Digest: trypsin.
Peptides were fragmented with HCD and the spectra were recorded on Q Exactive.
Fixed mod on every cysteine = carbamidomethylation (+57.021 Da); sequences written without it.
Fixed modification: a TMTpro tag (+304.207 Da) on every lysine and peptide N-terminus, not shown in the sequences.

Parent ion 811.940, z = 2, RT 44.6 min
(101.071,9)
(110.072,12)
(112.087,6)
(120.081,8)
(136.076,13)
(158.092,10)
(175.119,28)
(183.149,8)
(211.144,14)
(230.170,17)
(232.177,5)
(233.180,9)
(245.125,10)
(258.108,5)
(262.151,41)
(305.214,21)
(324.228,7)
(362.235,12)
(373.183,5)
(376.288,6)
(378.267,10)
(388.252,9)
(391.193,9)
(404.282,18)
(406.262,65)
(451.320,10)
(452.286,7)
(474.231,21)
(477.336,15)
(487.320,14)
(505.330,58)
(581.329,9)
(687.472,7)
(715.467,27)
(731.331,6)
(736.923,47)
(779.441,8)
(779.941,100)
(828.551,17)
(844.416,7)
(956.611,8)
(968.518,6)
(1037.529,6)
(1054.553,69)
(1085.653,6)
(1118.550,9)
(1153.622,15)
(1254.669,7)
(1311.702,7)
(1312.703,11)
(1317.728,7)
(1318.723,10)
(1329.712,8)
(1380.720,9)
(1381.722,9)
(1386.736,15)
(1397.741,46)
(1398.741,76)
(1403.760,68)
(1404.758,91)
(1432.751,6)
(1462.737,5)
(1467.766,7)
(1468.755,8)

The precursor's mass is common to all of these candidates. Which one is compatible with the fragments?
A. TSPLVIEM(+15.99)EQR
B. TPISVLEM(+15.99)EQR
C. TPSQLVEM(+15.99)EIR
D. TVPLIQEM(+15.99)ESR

Answer: D
b and y ions matched: 2 for A, 2 for B, 2 for C and 10 for D.

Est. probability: 0.99
Assignments:
ion	m/z
immonium Q	101.071
immonium R-NH3	112.087
y1-NH3	158.092
y1	175.119
y2-NH3	245.125
y2	262.151
cleaved tag	305.214
int(PLI)	324.228
y3-H2O	373.183
a1	378.267
y3	391.193
b1	406.262
int(PLIQ)	452.286
y4-CH4SO	474.231
a2	477.336
b2-H2O	487.320
b2	505.330
int(PLIQE)	581.329
a4	687.472
b4	715.467
y6-CH4SO	731.331
p-CH4SO++	779.941
b5	828.551
y7-CH4SO	844.416
b6	956.611
y9-CH4SO	1054.553
b7	1085.653
y9	1118.550
y10-CH4SO	1153.622